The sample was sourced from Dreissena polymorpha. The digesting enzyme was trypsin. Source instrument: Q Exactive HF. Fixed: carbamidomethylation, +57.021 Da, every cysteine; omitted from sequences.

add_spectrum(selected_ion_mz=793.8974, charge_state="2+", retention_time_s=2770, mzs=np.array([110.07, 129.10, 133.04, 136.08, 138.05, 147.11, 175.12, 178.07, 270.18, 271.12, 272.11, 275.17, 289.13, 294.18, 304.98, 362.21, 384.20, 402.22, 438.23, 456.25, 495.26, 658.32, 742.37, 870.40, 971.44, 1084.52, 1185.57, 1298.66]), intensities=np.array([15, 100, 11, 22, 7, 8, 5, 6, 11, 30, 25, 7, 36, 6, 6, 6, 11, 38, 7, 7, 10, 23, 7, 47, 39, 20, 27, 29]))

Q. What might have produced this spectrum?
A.
- CKLTITPDYGYGAK	99%

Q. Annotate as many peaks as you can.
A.
* 129.10 = y1-H2O
* 133.04 = a1
* 136.08 = imm(Y)
* 147.11 = y1
* 271.12 = b2-H2O
* 272.11 = b2-NH3
* 275.17 = y3
* 289.13 = b2
* 384.20 = b3-H2O
* 402.22 = b3
* 438.23 = y4
* 495.26 = y5
* 658.32 = y6
* 870.40 = y8
* 971.44 = y9
* 1084.52 = y10
* 1185.57 = y11
* 1298.66 = y12

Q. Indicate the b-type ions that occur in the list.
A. b2 and b3.

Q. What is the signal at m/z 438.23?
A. Identity of m/z 438.23: y4 - the last 4 residues (YGAK), charge 1+.

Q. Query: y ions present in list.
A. y1, y3, y4, y5, y6, y8, y9, y10, y11 and y12.